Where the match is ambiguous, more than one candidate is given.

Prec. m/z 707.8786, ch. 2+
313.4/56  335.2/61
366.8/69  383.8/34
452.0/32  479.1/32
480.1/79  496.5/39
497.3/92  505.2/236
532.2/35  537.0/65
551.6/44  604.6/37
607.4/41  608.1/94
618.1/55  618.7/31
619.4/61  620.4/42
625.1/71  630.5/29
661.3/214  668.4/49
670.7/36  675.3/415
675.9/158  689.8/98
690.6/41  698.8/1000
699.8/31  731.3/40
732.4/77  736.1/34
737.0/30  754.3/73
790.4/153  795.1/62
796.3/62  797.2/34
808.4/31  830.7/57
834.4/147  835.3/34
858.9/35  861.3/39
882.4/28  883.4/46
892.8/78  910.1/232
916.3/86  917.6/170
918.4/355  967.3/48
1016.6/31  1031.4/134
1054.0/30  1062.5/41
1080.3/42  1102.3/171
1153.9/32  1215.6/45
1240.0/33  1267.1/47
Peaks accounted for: 335.2 [y2]; 505.2 [y4]; 661.3 [y6]; 790.4 [y7]; 861.3 [y8]; 918.4 [y9]; 1031.4 [y10]; 1102.3 [y11]; 1215.6 [y12]; 497.3 [b5]; 754.3 [b8]; 910.1 [b10]; 967.3 [b11]; 479.1 [b5-H2O]; 480.1 [b5-NH3]; 607.4 [b7-H2O]; 1062.5 [b12-H2O]; 608.1 [y12++ or b7-NH3]; 698.8 [precursor-H2O++]
Candidate peptides: {"QALALGAEGVGLC(cam)R": "firm"}
Calculated monoisotopic mass: 1413.7398 Da | Mass error: +2.0 ppm | Cleavages seen: 10 of 13 | Protein: Pyruvate, phosphate dikinase (C8U37_10580, A0A2T5IMY6) | Protein positions: 548-561 | Taxon: Trichococcus patagoniensis | Measured neutral mass: 1413.743 Da | Order not shown by the fragments: Q1-A2, G9-V10, C13-R14

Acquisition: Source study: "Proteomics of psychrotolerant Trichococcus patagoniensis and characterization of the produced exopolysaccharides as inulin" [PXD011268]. Sample source (organism): Trichococcus patagoniensis. The sample: strain: DSM 18806T; material: cells; treatment: growth at 30 °C; extract: French press lysate, in-gel tryptic digest; fraction: gel slice a. Proteolytic enzyme: trypsin. Precursors were fragmented using CID; instrument: LTQ Orbitrap. MS2 resolution: low (0.5 m/z tolerance).